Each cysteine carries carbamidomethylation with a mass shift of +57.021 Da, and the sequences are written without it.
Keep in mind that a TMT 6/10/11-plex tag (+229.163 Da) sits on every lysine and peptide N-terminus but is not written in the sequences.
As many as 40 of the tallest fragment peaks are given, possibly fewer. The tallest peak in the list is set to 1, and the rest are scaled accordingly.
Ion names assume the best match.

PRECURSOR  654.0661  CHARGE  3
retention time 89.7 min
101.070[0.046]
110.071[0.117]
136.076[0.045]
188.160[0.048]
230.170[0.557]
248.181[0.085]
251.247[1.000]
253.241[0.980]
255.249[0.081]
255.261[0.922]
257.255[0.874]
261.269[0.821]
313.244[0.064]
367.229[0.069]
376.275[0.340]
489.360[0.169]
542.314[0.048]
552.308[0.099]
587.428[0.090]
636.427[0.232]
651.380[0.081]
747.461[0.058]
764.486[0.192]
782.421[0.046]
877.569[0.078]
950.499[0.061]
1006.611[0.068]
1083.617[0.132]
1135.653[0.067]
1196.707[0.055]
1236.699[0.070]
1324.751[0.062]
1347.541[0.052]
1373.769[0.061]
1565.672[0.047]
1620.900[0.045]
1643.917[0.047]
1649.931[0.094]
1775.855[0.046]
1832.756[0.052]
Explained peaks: y1 = 376.275; y2 = 489.360; y3 = 636.427; y4 = 764.486; y5 = 877.569; y6 = 1006.611; y7 = 1135.653; y8 = 1236.699; y9 = 1373.769; b1 = 587.428; b5 = 1083.617; b5(2+) = 542.314; b6 = 1196.707; b7 = 1324.751; y4-NH3 = 747.461; Q immonium = 101.070; H immonium = 110.071; whole tag = 230.170
Proposed sequence: KHTEEIQFLK [99%]
Chemical formula: C82[13C]12H153N18[15N]3O23 | Mass error: +0.1 ppm | Intensity explained: 30% | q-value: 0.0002 | From protein: Dynein light intermediate chain, axonemal (MGAL_10B056931, A0A8B6HSL7) | Species: Mytilus galloprovincialis | Measured neutral mass: 1959.176 Da | Order not fixed by the main ion series: none

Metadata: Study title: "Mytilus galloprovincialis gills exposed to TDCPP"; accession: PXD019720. Origin (species): Mytilus galloprovincialis. The enzyme used for digestion was trypsin. Spectrometer: LTQ Orbitrap Elite.